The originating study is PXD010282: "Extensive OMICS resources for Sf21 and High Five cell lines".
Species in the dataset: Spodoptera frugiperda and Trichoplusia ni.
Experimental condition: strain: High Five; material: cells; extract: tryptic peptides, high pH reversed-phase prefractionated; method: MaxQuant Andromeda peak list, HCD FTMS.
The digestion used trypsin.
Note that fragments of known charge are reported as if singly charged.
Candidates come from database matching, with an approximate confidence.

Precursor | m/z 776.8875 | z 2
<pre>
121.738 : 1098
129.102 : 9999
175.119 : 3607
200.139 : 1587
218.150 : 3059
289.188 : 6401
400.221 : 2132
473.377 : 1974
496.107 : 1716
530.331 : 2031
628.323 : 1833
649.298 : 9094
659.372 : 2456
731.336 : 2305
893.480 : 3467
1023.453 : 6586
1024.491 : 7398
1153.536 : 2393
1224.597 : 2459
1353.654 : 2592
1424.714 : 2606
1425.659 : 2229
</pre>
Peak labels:
129.10	y1-H2O
1023.45	b9
289.19	y3
893.48	y8
218.15	y2
1353.65	y12
1224.60	y11
659.37	y6
1153.54	y10
731.34	b7
400.22	b4
530.33	y5
200.14	b2
Plausible peptides: {"KAEAEMAYELQAAK": "confident"}
Error: +0.1 ppm
Explained intensity: 60%
Bonds covered: 9 of 13
Order not fixed by the main ion series: K1-A2, E5-M6, L10-Q11, A13-K14